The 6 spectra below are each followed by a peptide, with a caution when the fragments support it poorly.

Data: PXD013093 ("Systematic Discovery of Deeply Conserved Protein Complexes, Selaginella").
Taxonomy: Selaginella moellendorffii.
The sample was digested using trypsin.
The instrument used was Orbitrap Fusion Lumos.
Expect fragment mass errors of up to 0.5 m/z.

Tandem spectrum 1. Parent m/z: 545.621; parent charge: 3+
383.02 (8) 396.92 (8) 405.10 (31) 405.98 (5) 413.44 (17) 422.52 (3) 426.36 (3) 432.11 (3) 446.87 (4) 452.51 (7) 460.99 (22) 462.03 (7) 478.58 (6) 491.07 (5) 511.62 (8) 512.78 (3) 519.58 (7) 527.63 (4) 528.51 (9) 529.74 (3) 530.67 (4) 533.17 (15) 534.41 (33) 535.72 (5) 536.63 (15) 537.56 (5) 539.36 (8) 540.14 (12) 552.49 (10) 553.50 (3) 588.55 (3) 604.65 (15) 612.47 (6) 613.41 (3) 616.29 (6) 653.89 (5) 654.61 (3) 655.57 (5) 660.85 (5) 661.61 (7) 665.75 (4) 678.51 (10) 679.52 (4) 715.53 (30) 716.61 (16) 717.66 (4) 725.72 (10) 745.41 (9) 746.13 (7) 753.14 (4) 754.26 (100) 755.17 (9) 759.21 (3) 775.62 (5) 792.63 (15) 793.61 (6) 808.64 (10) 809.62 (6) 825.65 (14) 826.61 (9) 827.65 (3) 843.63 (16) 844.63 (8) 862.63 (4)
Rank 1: KGELLGGHQYFVMR, 99%
Mods: none
Calculated mass: 1633.8399 Da
Explained intensity: 50%
Bonds covered: 7 of 13
Ion assignments:
383.02 (8)(none) 396.92 (8)(b8++) 405.10 (31)(none) 405.98 (5)(none) 413.44 (17)(none) 422.52 (3)(none) 426.36 (3)(none) 432.11 (3)(none) 446.87 (4)(none) 452.51 (7)(none) 460.99 (22)(b9++) 462.03 (7)(none) 478.58 (6)(none) 491.07 (5)(none) 511.62 (8)(none) 512.78 (3)(none) 519.58 (7)(none) 527.63 (4)(none) 528.51 (9)(none) 529.74 (3)(none) 530.67 (4)(none) 533.17 (15)(none) 534.41 (33)(y4-H2O) 535.72 (5)(none) 536.63 (15)(none) 537.56 (5)(none) 539.36 (8)(none) 540.14 (12)(none) 552.49 (10)(y4) 553.50 (3)(y4 iso1) 588.55 (3)(none) 604.65 (15)(y10++) 612.47 (6)(none) 613.41 (3)(none) 616.29 (6)(none) 653.89 (5)(none) 654.61 (3)(none) 655.57 (5)(b7) 660.85 (5)(none) 661.61 (7)(none) 665.75 (4)(none) 678.51 (10)(none) 679.52 (4)(none) 715.53 (30)(y5) 716.61 (16)(y5 iso1) 717.66 (4)(none) 725.72 (10)(y12++) 745.41 (9)(none) 746.13 (7)(none) 753.14 (4)(none) 754.26 (100)(y13++) 755.17 (9)(none) 759.21 (3)(none) 775.62 (5)(none) 792.63 (15)(b8) 793.61 (6)(b8 iso1) 808.64 (10)(none) 809.62 (6)(none) 825.65 (14)(y6-H2O) 826.61 (9)(y6-H2O iso1) 827.65 (3)(none) 843.63 (16)(y6) 844.63 (8)(y6 iso1) 862.63 (4)(none)

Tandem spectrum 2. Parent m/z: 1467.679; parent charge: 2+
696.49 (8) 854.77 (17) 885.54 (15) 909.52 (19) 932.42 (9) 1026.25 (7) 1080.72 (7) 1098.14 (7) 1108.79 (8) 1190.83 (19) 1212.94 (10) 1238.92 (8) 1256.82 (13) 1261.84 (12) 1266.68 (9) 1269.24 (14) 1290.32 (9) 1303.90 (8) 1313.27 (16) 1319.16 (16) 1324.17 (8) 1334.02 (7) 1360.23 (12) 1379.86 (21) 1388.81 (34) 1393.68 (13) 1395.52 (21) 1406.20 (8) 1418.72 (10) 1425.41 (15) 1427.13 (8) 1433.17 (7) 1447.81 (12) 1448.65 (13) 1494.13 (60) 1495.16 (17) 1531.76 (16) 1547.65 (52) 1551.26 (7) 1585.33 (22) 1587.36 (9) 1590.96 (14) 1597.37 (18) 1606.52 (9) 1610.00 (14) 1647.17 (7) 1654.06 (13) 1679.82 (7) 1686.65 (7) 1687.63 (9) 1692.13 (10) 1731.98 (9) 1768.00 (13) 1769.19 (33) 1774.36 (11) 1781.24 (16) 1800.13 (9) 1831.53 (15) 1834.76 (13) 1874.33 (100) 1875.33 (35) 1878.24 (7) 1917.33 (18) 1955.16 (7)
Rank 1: EVEDTEASEAPPADPASAAIEGGEAPAPQK, 90%
Mods: none
Calculated mass: 2933.3414 Da
Explained intensity: 28%
Bonds covered: 6 of 29
Ion assignments:
696.49 (8)(none) 854.77 (17)(y9) 885.54 (15)(none) 909.52 (19)(none) 932.42 (9)(none) 1026.25 (7)(none) 1080.72 (7)(none) 1098.14 (7)(none) 1108.79 (8)(none) 1190.83 (19)(none) 1212.94 (10)(none) 1238.92 (8)(y13) 1256.82 (13)(none) 1261.84 (12)(none) 1266.68 (9)(none) 1269.24 (14)(none) 1290.32 (9)(none) 1303.90 (8)(none) 1313.27 (16)(none) 1319.16 (16)(none) 1324.17 (8)(none) 1334.02 (7)(none) 1360.23 (12)(none) 1379.86 (21)(none) 1388.81 (34)(none) 1393.68 (13)(none) 1395.52 (21)(none) 1406.20 (8)(none) 1418.72 (10)(none) 1425.41 (15)(none) 1427.13 (8)(none) 1433.17 (7)(none) 1447.81 (12)(none) 1448.65 (13)(none) 1494.13 (60)(y16) 1495.16 (17)(y16 iso1) 1531.76 (16)(none) 1547.65 (52)(none) 1551.26 (7)(none) 1585.33 (22)(none) 1587.36 (9)(none) 1590.96 (14)(y17-H2O) 1597.37 (18)(none) 1606.52 (9)(none) 1610.00 (14)(b16) 1647.17 (7)(none) 1654.06 (13)(none) 1679.82 (7)(none) 1686.65 (7)(none) 1687.63 (9)(none) 1692.13 (10)(none) 1731.98 (9)(none) 1768.00 (13)(b18) 1769.19 (33)(none) 1774.36 (11)(none) 1781.24 (16)(none) 1800.13 (9)(none) 1831.53 (15)(none) 1834.76 (13)(none) 1874.33 (100)(y20) 1875.33 (35)(y20 iso1) 1878.24 (7)(none) 1917.33 (18)(none) 1955.16 (7)(none)

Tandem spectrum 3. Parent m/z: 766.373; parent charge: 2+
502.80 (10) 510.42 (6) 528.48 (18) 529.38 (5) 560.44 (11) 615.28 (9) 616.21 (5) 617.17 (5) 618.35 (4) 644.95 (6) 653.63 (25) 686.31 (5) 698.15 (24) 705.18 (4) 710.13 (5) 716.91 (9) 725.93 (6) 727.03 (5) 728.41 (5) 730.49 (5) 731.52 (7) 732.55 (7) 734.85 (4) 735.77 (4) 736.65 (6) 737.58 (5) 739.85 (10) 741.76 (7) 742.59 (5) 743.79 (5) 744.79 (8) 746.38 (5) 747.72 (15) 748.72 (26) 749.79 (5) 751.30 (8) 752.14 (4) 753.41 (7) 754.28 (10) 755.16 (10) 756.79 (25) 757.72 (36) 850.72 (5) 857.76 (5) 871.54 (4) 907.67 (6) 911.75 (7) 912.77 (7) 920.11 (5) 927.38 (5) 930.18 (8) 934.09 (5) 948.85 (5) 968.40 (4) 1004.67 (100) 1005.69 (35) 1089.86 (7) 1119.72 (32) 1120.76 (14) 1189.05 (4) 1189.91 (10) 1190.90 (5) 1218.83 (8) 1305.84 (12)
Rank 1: LLSVDPGNYDDAPR, 99%
Mods: none
Calculated mass: 1530.7314 Da
Explained intensity: 49%
Bonds covered: 9 of 13
Ion assignments:
502.80 (10)(none) 510.42 (6)(b5-H2O) 528.48 (18)(b5) 529.38 (5)(b5 iso1) 560.44 (11)(y10++) 615.28 (9)(none) 616.21 (5)(none) 617.17 (5)(none) 618.35 (4)(none) 644.95 (6)(none) 653.63 (25)(y12++) 686.31 (5)(none) 698.15 (24)(none) 705.18 (4)(none) 710.13 (5)(y13++) 716.91 (9)(none) 725.93 (6)(none) 727.03 (5)(none) 728.41 (5)(none) 730.49 (5)(none) 731.52 (7)(none) 732.55 (7)(none) 734.85 (4)(none) 735.77 (4)(none) 736.65 (6)(y6) 737.58 (5)(none) 739.85 (10)(none) 741.76 (7)(none) 742.59 (5)(none) 743.79 (5)(none) 744.79 (8)(none) 746.38 (5)(none) 747.72 (15)(none) 748.72 (26)(none) 749.79 (5)(none) 751.30 (8)(none) 752.14 (4)(none) 753.41 (7)(none) 754.28 (10)(none) 755.16 (10)(none) 756.79 (25)(none) 757.72 (36)(parent-H2O++) 850.72 (5)(y7) 857.76 (5)(none) 871.54 (4)(none) 907.67 (6)(y8) 911.75 (7)(none) 912.77 (7)(none) 920.11 (5)(none) 927.38 (5)(none) 930.18 (8)(none) 934.09 (5)(none) 948.85 (5)(none) 968.40 (4)(none) 1004.67 (100)(y9) 1005.69 (35)(y9 iso1) 1089.86 (7)(none) 1119.72 (32)(y10) 1120.76 (14)(y10 iso1) 1189.05 (4)(none) 1189.91 (10)(b11) 1190.90 (5)(b11 iso1) 1218.83 (8)(y11) 1305.84 (12)(y12)

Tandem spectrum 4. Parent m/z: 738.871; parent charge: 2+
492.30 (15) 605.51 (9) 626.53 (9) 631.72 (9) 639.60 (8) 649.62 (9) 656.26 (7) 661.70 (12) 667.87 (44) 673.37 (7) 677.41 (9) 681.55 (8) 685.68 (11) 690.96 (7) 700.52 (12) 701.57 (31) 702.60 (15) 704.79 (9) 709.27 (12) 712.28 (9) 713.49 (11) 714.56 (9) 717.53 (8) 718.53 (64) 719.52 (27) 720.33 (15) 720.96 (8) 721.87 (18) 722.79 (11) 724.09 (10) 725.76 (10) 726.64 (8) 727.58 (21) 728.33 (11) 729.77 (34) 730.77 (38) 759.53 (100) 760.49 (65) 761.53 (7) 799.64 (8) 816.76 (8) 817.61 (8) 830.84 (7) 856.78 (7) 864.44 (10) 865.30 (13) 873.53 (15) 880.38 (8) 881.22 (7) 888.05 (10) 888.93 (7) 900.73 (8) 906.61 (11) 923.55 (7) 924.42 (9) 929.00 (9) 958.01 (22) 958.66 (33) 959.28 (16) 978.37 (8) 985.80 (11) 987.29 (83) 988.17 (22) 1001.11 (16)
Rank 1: SQFQNIPGLMEGR, 60%
Ion assignments:
492.30 (15)(y4) 605.51 (9)(y5 or b5) 626.53 (9)(none) 631.72 (9)(none) 639.60 (8)(none) 649.62 (9)(none) 656.26 (7)(none) 661.70 (12)(none) 667.87 (44)(none) 673.37 (7)(none) 677.41 (9)(none) 681.55 (8)(none) 685.68 (11)(none) 690.96 (7)(none) 700.52 (12)(b6-H2O) 701.57 (31)(none) 702.60 (15)(none) 704.79 (9)(none) 709.27 (12)(none) 712.28 (9)(none) 713.49 (11)(none) 714.56 (9)(none) 717.53 (8)(none) 718.53 (64)(b6) 719.52 (27)(b6 iso1) 720.33 (15)(none) 720.96 (8)(none) 721.87 (18)(none) 722.79 (11)(none) 724.09 (10)(none) 725.76 (10)(none) 726.64 (8)(none) 727.58 (21)(none) 728.33 (11)(none) 729.77 (34)(parent-H2O++) 730.77 (38)(none) 759.53 (100)(y7) 760.49 (65)(none) 761.53 (7)(none) 799.64 (8)(none) 816.76 (8)(none) 817.61 (8)(none) 830.84 (7)(none) 856.78 (7)(none) 864.44 (10)(none) 865.30 (13)(none) 873.53 (15)(none) 880.38 (8)(none) 881.22 (7)(none) 888.05 (10)(none) 888.93 (7)(none) 900.73 (8)(none) 906.61 (11)(none) 923.55 (7)(none) 924.42 (9)(none) 929.00 (9)(none) 958.01 (22)(none) 958.66 (33)(none) 959.28 (16)(none) 978.37 (8)(none) 985.80 (11)(b9) 987.29 (83)(none) 988.17 (22)(none) 1001.11 (16)(none)

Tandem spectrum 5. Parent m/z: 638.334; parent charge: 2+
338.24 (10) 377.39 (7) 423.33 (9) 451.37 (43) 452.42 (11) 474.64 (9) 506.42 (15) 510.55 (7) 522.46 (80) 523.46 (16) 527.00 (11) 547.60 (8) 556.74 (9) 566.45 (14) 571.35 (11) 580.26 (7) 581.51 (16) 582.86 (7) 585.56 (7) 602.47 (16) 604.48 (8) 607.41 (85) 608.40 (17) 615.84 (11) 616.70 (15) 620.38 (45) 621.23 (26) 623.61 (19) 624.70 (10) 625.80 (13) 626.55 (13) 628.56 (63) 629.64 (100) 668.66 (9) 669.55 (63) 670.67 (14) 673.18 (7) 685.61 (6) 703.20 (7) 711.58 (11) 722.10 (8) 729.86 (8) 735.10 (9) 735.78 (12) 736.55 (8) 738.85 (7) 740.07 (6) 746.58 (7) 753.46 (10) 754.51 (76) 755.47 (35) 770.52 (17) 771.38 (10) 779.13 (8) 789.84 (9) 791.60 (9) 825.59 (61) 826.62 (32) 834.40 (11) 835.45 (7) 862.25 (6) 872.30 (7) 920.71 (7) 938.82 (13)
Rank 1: [-17.0265]-QLLLAFTEDSR, 99%
Mods: cyclisation to pyroglutamate on the N-terminus
Calculated mass: 1274.6507 Da
Explained intensity: 58%
Bonds covered: 7 of 10
Ion assignments:
338.24 (10)(b3) 377.39 (7)(y3) 423.33 (9)(none) 451.37 (43)(b4) 452.42 (11)(b4 iso1) 474.64 (9)(none) 506.42 (15)(y4) 510.55 (7)(none) 522.46 (80)(b5) 523.46 (16)(b5 iso1) 527.00 (11)(none) 547.60 (8)(none) 556.74 (9)(none) 566.45 (14)(none) 571.35 (11)(none) 580.26 (7)(none) 581.51 (16)(none) 582.86 (7)(y10++) 585.56 (7)(none) 602.47 (16)(none) 604.48 (8)(none) 607.41 (85)(y5) 608.40 (17)(y5 iso1) 615.84 (11)(none) 616.70 (15)(none) 620.38 (45)(none) 621.23 (26)(none) 623.61 (19)(none) 624.70 (10)(none) 625.80 (13)(none) 626.55 (13)(none) 628.56 (63)(none) 629.64 (100)(parent-H2O++) 668.66 (9)(none) 669.55 (63)(b6) 670.67 (14)(b6 iso1) 673.18 (7)(none) 685.61 (6)(none) 703.20 (7)(none) 711.58 (11)(none) 722.10 (8)(none) 729.86 (8)(none) 735.10 (9)(none) 735.78 (12)(none) 736.55 (8)(none) 738.85 (7)(none) 740.07 (6)(none) 746.58 (7)(none) 753.46 (10)(b7-NH3) 754.51 (76)(y6) 755.47 (35)(y6 iso1) 770.52 (17)(b7) 771.38 (10)(b7 iso1) 779.13 (8)(none) 789.84 (9)(none) 791.60 (9)(none) 825.59 (61)(y7) 826.62 (32)(y7 iso1) 834.40 (11)(none) 835.45 (7)(none) 862.25 (6)(none) 872.30 (7)(none) 920.71 (7)(y8-H2O) 938.82 (13)(none)

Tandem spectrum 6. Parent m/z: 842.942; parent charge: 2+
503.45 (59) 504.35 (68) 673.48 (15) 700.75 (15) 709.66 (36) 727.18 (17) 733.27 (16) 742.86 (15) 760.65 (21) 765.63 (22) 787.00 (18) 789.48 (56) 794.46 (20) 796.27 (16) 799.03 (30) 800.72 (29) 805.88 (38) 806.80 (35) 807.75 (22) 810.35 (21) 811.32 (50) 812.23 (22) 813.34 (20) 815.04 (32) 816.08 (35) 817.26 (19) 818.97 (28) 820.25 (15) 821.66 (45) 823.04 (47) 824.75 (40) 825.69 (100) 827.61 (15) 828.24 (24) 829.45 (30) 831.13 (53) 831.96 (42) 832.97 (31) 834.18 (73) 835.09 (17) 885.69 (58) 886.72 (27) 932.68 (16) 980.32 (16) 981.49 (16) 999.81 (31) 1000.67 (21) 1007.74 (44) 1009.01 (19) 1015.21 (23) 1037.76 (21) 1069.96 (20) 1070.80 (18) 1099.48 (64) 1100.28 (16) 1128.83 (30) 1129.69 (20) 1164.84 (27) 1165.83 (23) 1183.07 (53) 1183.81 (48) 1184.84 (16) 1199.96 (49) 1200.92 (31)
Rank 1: TLATVAENPDGLPTASK, 99%
Mods: none
Calculated mass: 1683.8679 Da
Explained intensity: 25%
Bonds covered: 8 of 16
Ion assignments:
503.45 (59)(y5) 504.35 (68)(none) 673.48 (15)(y7) 700.75 (15)(y14++) 709.66 (36)(none) 727.18 (17)(none) 733.27 (16)(none) 742.86 (15)(none) 760.65 (21)(none) 765.63 (22)(none) 787.00 (18)(none) 789.48 (56)(none) 794.46 (20)(none) 796.27 (16)(none) 799.03 (30)(none) 800.72 (29)(b8) 805.88 (38)(none) 806.80 (35)(none) 807.75 (22)(none) 810.35 (21)(none) 811.32 (50)(none) 812.23 (22)(none) 813.34 (20)(none) 815.04 (32)(none) 816.08 (35)(none) 817.26 (19)(none) 818.97 (28)(none) 820.25 (15)(none) 821.66 (45)(none) 823.04 (47)(none) 824.75 (40)(none) 825.69 (100)(none) 827.61 (15)(none) 828.24 (24)(none) 829.45 (30)(none) 831.13 (53)(none) 831.96 (42)(none) 832.97 (31)(none) 834.18 (73)(parent-H2O++) 835.09 (17)(none) 885.69 (58)(y9) 886.72 (27)(y9 iso1) 932.68 (16)(none) 980.32 (16)(none) 981.49 (16)(none) 999.81 (31)(y10) 1000.67 (21)(y10 iso1) 1007.74 (44)(none) 1009.01 (19)(none) 1015.21 (23)(none) 1037.76 (21)(none) 1069.96 (20)(b11) 1070.80 (18)(none) 1099.48 (64)(none) 1100.28 (16)(none) 1128.83 (30)(y11) 1129.69 (20)(y11 iso1) 1164.84 (27)(b12-H2O) 1165.83 (23)(none) 1183.07 (53)(none) 1183.81 (48)(none) 1184.84 (16)(none) 1199.96 (49)(y12) 1200.92 (31)(y12 iso1)